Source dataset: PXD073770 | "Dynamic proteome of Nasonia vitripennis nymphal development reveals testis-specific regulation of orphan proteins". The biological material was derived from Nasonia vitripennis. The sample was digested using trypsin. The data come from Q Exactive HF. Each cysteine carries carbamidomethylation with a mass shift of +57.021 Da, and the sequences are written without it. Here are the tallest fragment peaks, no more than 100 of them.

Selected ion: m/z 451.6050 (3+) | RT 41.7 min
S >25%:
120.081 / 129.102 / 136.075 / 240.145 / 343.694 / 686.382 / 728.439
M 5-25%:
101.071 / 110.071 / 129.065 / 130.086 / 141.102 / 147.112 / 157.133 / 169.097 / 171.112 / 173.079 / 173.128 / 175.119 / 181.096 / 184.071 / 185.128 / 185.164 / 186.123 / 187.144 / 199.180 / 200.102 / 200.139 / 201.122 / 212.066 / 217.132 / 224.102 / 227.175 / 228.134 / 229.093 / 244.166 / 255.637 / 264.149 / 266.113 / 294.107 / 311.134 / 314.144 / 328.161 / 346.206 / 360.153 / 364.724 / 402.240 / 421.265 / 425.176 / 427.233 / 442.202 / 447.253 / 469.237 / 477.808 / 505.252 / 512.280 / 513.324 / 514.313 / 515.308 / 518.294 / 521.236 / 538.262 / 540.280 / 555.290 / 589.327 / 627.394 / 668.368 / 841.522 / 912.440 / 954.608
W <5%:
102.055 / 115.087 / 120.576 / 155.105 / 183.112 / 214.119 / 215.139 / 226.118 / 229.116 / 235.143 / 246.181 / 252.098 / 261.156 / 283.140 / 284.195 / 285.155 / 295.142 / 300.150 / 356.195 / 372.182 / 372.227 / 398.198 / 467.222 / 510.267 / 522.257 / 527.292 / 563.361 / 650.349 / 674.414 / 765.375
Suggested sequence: NNVALITLNRPK
Assignment confidence: firm
Modified residues: none
Molecular formula: C59H105N19O17
Theoretical neutral mass: 1351.7936 Da
Matched intensity: 28%
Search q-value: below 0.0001
Protein: Probable enoyl-CoA hydratase, mitochondrial (A0A7M7PYG9)
Protein positions: 48-59
Organism: Nasonia vitripennis
Neutral mass: 1351.793 Da
Order not fixed by the main ion series: N9-R10
Peak assignments: 129.102 -> y1-H2O, 130.086 -> y1-NH3, 147.112 -> y1, 212.066 -> b2-NH3, 229.093 -> b2, 244.166 -> y2, 284.195 -> VAL internal, 285.155 -> NVA internal, 311.134 -> b3-NH3, 328.161 -> b3, 364.724 -> y6++, 421.265 -> y7++, 477.808 -> y8++, 512.280 -> b5, 513.324 -> y9++, 514.313 -> y4, 627.394 -> y5, 728.439 -> y6, 841.522 -> y7, 954.608 -> y8
Another precursor seems to contribute: GAAQNIIPAATGAAK [z=3] - 129.065 -> b2, 200.102 -> b3, 346.206 -> y4, 442.202 -> b5, 447.253 -> y5, 518.294 -> y6, 555.290 -> b6, 589.327 -> y7, 668.368 -> b7, 686.382 -> y8